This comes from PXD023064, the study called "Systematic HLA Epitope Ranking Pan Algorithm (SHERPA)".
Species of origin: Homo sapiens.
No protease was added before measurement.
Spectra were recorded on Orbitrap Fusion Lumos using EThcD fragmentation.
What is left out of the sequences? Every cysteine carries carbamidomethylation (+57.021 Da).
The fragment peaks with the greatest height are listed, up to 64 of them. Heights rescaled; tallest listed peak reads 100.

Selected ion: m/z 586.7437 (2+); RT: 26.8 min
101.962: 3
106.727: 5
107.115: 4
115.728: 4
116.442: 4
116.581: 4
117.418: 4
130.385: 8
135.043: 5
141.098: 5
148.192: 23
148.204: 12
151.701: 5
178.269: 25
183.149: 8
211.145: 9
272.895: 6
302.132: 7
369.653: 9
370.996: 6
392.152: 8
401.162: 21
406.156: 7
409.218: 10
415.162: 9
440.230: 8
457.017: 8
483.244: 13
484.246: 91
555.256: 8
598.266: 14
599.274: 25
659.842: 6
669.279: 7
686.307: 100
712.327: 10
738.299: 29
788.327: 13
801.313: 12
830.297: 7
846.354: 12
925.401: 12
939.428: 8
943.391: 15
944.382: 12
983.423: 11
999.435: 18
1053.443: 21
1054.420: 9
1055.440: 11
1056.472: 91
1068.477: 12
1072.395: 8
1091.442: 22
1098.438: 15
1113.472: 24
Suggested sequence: (+42.01)-MHRDSCPLD - 0.99
Modified residues: acetylation on the N-terminus | Elemental formula: C46H73N15O17S2 | Calculated monoisotopic mass: 1171.4750 Da | Protein match: Serine/arginine-rich splicing factor 3 (SRSF3, P84103) | Position in protein: 1-9 | Taxon: Homo sapiens
Labelled peaks:
686.31	c5+
484.25	c3+
1056.47	c8+
599.27	c4+
999.44	y8+
943.39	c7+
598.27	c4-H+
846.35	z7+
983.42	z8+
211.15	int(PL)
415.16	b6++
183.15	int(PL-CO)
406.16	b6-H2O++
669.28	b5+